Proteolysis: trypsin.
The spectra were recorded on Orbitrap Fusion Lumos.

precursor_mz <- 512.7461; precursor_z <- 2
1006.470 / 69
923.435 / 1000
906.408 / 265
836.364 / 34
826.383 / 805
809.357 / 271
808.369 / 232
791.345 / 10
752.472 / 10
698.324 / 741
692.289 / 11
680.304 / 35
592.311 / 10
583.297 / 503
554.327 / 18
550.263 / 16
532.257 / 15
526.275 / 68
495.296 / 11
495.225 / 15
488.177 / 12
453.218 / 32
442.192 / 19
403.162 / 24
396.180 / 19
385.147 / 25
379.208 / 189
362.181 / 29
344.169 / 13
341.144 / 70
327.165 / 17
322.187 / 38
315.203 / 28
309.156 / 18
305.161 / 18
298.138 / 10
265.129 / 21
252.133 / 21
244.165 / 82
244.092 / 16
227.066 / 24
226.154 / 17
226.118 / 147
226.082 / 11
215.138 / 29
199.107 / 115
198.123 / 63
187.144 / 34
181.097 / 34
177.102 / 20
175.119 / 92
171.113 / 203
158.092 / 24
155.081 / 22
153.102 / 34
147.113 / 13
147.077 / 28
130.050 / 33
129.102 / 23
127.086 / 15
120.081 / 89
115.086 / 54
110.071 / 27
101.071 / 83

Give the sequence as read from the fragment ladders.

Precursor (2+) at m/z 512.7461: neutral mass 1023.478 Da.

For the y series, read from the C-terminus and start from water plus a proton (19.018):
y1 175.119: +156.101 = R
y2 322.187: +147.068 = F
y3 379.208: +57.021 = G
y4 526.275: +147.067 = F
y5 583.297: +57.022 = G
y6 698.324: +115.027 = D
y7 826.383: +128.059 = Q
y8 923.435: +97.052 = P
What remains between the final y ion and the whole peptide (MH+)? 101.05 = T

b series, reading in from the N-terminus, initial value a proton (1.007):
b2 199.107: +198.100 = a gap that could be P + T
b3 327.165: +128.058 = Q
b4 442.192: +115.027 = D

The matched peptide is TPQDGFGFR, calculated mass 1023.477 Da.

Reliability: 99%
Fragment matches:
- 175.119: y1
- 322.187: y2
- 379.208: y3
- 526.275: y4
- 583.297: y5
- 698.324: y6
- 826.383: y7
- 923.435: y8
- 199.107: b2
- 327.165: b3
- 442.192: b4
- 158.092: y1-NH3
- 305.161: y2-NH3
- 362.181: y3-NH3
- 808.369: y7-H2O
- 809.357: y7-NH3
- 906.408: y8-NH3
- 453.218: y8-H2O(2+)
- 181.097: b2-H2O
- 309.156: b3-H2O
- 171.113: a2
- 198.123: int PQ-CO
- 226.118: int PQ
- 244.092: int QD
- 341.144: int PQD
- 101.071: Q immonium
- 120.081: F immonium